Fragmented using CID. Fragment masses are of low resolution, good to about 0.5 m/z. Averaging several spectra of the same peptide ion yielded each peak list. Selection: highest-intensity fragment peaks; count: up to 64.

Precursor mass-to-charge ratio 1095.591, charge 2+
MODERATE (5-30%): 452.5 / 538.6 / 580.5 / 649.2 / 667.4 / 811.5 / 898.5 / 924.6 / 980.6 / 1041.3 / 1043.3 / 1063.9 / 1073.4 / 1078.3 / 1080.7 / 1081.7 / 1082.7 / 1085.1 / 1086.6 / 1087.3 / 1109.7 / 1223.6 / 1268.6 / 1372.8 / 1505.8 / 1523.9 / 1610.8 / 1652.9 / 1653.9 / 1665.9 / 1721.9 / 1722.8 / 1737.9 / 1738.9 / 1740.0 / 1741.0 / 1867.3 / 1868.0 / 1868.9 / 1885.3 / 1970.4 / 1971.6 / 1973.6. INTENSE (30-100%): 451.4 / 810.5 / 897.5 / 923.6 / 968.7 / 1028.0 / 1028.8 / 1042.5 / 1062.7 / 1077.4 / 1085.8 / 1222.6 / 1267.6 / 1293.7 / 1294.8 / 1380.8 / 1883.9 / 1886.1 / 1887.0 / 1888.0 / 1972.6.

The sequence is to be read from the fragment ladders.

Converting the precursor at m/z 1095.591 (2+) to neutral mass gives 2189.167 Da.

Start at 19.018 (water plus a proton) and follow the y series from the C-terminus:
y1 451.4: +432.4 = K(+304.21)
y3 667.4: +216.0 = a gap, perhaps C + L/I, or D + T, or E + S
y5 897.5: +230.1 = a gap, perhaps D + D, or E + T, or M + V
y6 968.7: +71.2 = A
y7 1081.7: +113.0 = L/I
y 1267.6: +185.9 = a gap, perhaps W, or A + D, or E + G, or S + V
y 1380.8: +113.2 = L/I
y 1610.8: +230.0 = a gap, perhaps D + D, or E + T, or M + V
y 1738.9: +128.1 = Q
The gap from the last y ion to the whole peptide (MH+) is 451.3, which corresponds to F with the terminal +304.21

b fragments, read from the N-terminus, starting with one proton (1.007):
b2 580.5: +579.5 = a gap, perhaps F + Q, or M(+15.99) + Q, after taking off the terminal +304.21
b4 810.5: +230.0 = a gap, perhaps D + D, or E + T, or M + V
b5 923.6: +113.1 = L/I
b6 980.6: +57.0 = G
b7 1109.7: +129.1 = E
b8 1222.6: +112.9 = L/I
b9 1293.7: +71.1 = A
b11 1523.9: +230.2 = a gap, perhaps D + D, or E + T, or M + V
b12 1652.9: +129.0 = E
What is left from the last b ion to MH+ less water: 519.3 = a gap, perhaps K(+304.21) + S

Between the cleavages of b 1652.9 and y 451.4, by the precursor mass: 86.9 = S

Partial sequence: (+304.21)-FQ[230.0 Da]LGELA[230.2 Da]ESK(+304.21). I and L are not distinguished.

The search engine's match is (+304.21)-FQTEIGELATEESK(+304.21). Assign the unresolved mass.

- TE: calculated 230.090, observed 230.0
- TE: calculated 230.090, observed 230.2
Total: 2189.168 Da calculated, 2189.167 Da from the precursor.

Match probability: 99%
Peaks accounted for: 1267.6 is y9 | 923.6 is b5 | 810.5 is b4 | 1222.6 is b8 | 1293.7 is b9 | 968.7 is y6 | 897.5 is y5 | 1380.8 is y10 | 1294.8 is b9 isotope | 451.4 is y1 | 1081.7 is y7 | 924.6 is b5 isotope | 1268.6 is y9 isotope | 1721.9 is b13-H2O or y13-NH3 | 1738.9 is y13 | 1653.9 is b12 isotope | 1523.9 is b11 | 980.6 is b6 | 580.5 is b2 | 1505.8 is b11-H2O | 1652.9 is b12 | 1223.6 is b8 isotope | 811.5 is b4 isotope | 1109.7 is b7 | 1610.8 is y12 | 667.4 is y3 | 898.5 is y5 isotope | 1082.7 is y7 isotope